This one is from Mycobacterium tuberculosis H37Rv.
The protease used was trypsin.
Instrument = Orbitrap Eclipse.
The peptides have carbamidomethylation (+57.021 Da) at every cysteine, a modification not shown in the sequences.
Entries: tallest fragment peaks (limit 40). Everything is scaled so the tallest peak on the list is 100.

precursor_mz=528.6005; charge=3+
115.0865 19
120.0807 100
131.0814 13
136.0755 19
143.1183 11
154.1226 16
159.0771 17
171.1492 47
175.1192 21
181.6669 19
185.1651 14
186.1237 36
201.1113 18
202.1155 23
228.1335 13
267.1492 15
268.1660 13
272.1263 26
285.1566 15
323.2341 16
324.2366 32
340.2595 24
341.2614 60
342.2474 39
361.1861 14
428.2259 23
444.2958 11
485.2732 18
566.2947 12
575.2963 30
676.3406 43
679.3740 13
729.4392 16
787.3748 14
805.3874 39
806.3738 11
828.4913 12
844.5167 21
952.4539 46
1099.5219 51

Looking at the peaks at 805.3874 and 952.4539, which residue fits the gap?
Gap of 147.0665 observed, consistent with residue mass 147.0684 for phenylalanine (F).

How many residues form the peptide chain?
14 amino acid residues.

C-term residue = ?
K, lysine.

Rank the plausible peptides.
1. TGINVFFETFGSHK (confidence 0.99)

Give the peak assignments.
428.23 -> y4, 575.30 -> y5, 676.34 -> y6, 805.39 -> y7, 952.45 -> y8, 1099.52 -> y9, 159.08 -> b2, 485.27 -> b5, 267.15 -> y2-NH3, 787.37 -> y7-H2O, 131.08 -> a2, 228.13 -> int. IN, 285.16 -> int. GIN, 361.19 -> int. NVF, 120.08 -> Imm-F

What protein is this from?
HTH-type transcriptional regulator EthR (ethR, P9WMC1), residues 105 to 118.

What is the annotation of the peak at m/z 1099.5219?
At m/z 1099.5219: y9, corresponding to the last 9 residues (FFETFGSHK), charge 1+.

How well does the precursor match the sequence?
We calculate m/z 528.5999, so the error is +1.1 ppm.